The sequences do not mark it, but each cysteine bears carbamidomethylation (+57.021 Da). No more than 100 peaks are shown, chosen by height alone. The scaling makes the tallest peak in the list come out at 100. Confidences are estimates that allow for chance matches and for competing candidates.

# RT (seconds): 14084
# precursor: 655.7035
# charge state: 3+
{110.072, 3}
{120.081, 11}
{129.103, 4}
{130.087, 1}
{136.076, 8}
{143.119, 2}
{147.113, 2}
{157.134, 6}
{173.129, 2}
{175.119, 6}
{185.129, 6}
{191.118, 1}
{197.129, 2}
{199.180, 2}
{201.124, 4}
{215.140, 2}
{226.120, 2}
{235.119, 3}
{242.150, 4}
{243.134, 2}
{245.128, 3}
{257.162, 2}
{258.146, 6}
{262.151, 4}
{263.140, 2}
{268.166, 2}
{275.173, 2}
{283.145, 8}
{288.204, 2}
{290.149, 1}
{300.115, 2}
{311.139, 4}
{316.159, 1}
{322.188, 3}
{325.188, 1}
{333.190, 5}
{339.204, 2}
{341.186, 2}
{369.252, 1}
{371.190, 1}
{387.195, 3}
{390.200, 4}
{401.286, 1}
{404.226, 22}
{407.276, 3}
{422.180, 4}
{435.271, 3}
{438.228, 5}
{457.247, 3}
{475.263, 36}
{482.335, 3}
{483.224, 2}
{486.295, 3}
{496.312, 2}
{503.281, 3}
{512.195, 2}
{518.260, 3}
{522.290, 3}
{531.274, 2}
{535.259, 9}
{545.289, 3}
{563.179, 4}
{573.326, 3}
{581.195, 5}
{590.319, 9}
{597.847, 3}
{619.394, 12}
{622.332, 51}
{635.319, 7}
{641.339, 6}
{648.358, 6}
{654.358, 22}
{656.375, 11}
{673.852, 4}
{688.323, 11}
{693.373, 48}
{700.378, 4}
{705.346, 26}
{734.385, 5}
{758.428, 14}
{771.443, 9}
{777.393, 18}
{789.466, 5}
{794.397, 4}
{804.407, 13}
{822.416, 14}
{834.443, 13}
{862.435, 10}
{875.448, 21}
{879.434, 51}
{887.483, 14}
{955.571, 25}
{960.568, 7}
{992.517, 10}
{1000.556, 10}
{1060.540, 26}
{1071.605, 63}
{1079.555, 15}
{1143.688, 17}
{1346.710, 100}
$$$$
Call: ALLLAHPGLSLGEAFAAASR
Confidence in the match: near certain, 99%
Calculated monoisotopic mass: 1964.0843 Da
Precursor error: +2.2 ppm
Cleavages seen: 15 of 19
Measured neutral mass: 1964.089 Da
Fragment annotation: 110.072 (Imm-H) | 120.081 (Imm-F) | 157.134 (a2) | 173.129 (int LS-CO) | 175.119 (y1) | 185.129 (b2) | 201.124 (int LS) | 235.119 (int HP) | 245.128 (y2-NH3) | 258.146 (int GLS) | 262.151 (y2) | 268.166 (int PGL) | 290.149 (int AFA) | 316.159 (y3-NH3) | 322.188 (int LAH) | 333.190 (y3) | 371.190 (int LGEA) | 387.195 (y4-NH3) | 404.226 (y4) | 435.271 (int LLAH) | 475.263 (y5) | 482.335 (b5) | 531.274 (y11-H2O++) | 619.394 (b6) | 622.332 (y6) | 673.852 (y14++) | 693.373 (y7) | 804.407 (y8-H2O) | 822.416 (y8) | 834.443 (y17++) | 879.434 (y9) | 955.571 (b10-H2O) | 992.517 (y10) | 1079.555 (y11) | 1143.688 (b12) | 1346.710 (y14)

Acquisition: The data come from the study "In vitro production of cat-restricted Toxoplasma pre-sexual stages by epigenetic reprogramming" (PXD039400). Organisms in this study: Homo sapiens and Toxoplasma gondii RH. Recorded for this sample: strain: RH AP2XII-1 mAID / AP2XI-2 mAID; material: infected human foreskin fibroblast cells; genotype: AP2XII-1 and AP2XI-2 conditional double knockdown (auxin-inducible degron); treatment: indole-3-acetic acid (AP2 depletion); time: 48 h; medium: DMEM with 10% fetal bovine serum. The proteins had been digested by trypsin. Data acquired on Q Exactive HF.